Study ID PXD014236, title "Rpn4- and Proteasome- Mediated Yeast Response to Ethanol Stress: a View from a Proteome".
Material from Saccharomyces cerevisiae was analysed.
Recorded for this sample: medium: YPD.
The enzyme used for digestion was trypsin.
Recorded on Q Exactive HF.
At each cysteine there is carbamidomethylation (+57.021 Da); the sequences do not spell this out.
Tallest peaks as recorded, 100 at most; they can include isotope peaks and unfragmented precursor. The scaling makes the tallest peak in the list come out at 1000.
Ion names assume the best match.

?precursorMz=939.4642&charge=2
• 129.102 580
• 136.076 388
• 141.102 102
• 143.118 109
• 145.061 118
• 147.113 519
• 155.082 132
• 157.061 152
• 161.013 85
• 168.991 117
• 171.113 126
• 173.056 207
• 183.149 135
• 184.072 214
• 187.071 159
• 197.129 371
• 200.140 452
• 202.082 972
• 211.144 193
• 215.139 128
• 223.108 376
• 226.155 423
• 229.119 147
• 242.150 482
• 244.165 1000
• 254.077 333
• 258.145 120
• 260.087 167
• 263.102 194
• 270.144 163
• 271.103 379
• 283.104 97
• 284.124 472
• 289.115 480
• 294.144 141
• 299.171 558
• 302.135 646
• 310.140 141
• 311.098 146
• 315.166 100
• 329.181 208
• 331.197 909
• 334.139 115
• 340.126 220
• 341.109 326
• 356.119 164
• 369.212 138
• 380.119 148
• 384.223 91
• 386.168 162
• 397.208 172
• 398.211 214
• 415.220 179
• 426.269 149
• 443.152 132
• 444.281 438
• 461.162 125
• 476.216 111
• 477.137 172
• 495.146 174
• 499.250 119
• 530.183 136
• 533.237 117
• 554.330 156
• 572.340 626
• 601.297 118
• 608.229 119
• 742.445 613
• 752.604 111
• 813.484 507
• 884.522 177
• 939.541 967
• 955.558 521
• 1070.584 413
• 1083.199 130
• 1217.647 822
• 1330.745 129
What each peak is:
147.113: y1 +K
244.165: y2 +P
331.197: y3 +S
444.281: y4 +L
572.340: y5 +Q
742.445: y7 +GI
813.484: y8 +A
884.522: y9 +A
955.558: y10 +A
1070.584: y11 +D
1217.647: y12 +F
1330.745: y13 +I
173.056: b2 +GD
260.087: b3 +S
461.162: b5 +NS
129.102: y1-H2O
226.155: y2-H2O
426.269: y4-H2O
554.330: y5-H2O
356.119: b4-H2O
443.152: b5-H2O
530.183: b6-H2O
145.061: a2
242.150: internal AGI
271.103: internal SNS-H2O
289.115: internal SNS
299.171: internal GIQ
329.181: internal QLS
334.139: internal FDA
Top hit: GDSNSSIFDAAAGIQLSPK - 99%
Mods: none
Chemical formula: C80H128N22O30
Mass error: -1.5 ppm
Cleavages seen: 15 of 18
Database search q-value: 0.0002
Protein's organism: Saccharomyces cerevisiae